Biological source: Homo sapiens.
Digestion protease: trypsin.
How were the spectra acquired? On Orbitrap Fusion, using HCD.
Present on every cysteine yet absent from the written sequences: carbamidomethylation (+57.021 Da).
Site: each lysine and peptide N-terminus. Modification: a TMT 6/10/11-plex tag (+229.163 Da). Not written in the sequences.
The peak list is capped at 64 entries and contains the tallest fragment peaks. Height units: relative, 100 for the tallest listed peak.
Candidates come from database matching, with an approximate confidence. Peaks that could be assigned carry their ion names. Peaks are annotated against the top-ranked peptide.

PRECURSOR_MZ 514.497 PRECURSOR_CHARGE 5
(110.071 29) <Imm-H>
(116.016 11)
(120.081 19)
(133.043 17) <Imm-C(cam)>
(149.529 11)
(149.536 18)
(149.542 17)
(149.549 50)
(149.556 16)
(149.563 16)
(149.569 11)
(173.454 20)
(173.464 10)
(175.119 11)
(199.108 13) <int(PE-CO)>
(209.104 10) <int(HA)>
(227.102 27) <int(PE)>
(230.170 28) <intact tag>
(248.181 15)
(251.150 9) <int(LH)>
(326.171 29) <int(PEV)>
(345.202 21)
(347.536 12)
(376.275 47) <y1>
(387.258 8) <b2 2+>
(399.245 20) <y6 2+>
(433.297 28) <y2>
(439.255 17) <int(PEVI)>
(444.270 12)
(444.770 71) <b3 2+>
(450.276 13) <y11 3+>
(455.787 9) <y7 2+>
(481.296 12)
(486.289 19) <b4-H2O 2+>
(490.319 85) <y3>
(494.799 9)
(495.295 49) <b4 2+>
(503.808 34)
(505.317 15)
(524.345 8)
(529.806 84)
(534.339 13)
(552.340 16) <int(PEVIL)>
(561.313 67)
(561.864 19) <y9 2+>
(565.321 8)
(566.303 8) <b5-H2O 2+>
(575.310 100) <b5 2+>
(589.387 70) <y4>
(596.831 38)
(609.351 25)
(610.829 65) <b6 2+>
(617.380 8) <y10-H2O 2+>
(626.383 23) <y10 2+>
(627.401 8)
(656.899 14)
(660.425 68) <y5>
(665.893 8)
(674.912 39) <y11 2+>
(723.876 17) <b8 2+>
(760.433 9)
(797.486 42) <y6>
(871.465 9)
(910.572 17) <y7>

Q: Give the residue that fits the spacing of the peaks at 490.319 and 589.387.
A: The peaks are 99.068 apart, matching valine (V) with residue mass 99.068.

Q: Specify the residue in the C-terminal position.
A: Lysine, i.e. K.

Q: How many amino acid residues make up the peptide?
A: Length: 17 residues.

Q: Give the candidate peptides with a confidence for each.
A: KWDTCAPEVILHAVGGK (near certain)

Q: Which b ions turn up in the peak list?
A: b2, b3, b4, b5, b6 and b8.

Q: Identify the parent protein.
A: 3'(2'),5'-bisphosphate nucleotidase 1 (BPNT1, O95861), residues 245 to 261.